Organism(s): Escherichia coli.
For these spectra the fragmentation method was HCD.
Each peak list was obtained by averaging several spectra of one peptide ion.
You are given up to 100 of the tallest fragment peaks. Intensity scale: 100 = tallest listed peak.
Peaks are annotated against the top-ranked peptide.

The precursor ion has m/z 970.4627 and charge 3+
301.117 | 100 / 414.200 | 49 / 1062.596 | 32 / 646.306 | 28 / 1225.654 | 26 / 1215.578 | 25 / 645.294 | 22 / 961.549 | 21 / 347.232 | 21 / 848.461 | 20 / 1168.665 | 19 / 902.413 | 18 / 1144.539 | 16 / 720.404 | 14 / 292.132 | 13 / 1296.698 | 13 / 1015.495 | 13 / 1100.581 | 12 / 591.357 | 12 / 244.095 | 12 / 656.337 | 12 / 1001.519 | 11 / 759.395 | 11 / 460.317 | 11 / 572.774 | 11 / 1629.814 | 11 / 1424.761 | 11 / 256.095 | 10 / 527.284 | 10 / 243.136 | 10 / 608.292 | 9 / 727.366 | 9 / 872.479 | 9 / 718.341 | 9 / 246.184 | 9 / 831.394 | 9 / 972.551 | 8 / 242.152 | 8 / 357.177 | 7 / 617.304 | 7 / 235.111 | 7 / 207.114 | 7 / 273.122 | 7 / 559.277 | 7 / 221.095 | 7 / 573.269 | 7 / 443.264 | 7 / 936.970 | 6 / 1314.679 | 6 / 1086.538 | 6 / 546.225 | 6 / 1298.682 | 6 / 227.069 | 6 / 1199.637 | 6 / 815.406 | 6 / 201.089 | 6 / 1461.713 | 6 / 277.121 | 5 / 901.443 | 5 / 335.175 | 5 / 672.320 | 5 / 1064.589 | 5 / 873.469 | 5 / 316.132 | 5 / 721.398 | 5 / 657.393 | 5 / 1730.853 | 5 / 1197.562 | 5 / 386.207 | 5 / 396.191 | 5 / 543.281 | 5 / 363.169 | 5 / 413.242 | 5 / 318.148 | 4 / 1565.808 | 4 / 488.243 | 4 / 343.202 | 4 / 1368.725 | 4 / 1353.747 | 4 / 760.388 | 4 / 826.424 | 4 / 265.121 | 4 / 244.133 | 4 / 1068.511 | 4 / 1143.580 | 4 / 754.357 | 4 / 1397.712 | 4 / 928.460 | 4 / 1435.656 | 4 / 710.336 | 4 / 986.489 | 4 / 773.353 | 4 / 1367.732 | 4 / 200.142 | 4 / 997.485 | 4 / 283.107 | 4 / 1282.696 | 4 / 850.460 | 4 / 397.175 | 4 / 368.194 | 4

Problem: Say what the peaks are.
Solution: 246.184 is y2; 347.232 is y3; 460.317 is y4; 591.357 is y5; 720.404 is y6; 848.461 is y7; 961.549 is y8; 1062.596 is y9; 1225.654 is y10; 1296.698 is y11; 1367.732 is y12; 1424.761 is y13; 316.132 is b3-H2O; 546.225 is b5-CH4SO; 645.294 is b6-CH4SO; 902.413 is b8-CH4SO; 1015.495 is b9-CH4SO; 1144.539 is b10-CH4SO; 1215.578 is b11-CH4SO; 343.202 is internal-TLQ; 363.169 is internal-GAAY; 721.398 is y6 isotope; 1368.725 is y12 isotope

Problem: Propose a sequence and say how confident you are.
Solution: FGEM[+15.9949]EVWALEAY[+43.0058]GAAYTLQEMLTVK
Posterior probability: 0.85
Lower-ranked matches: FGEMEVW[+15.9949]ALEAY[+43.0058]GAAYTLQEMLTVK [0.15]

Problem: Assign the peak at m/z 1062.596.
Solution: The signal at m/z 1062.596 is annotated y9: the last 9 residues (TLQEMLTVK), charge 1+.

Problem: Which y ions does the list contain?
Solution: y2, y3, y4, y5, y6, y7, y8, y9, y10, y11, y12 and y13.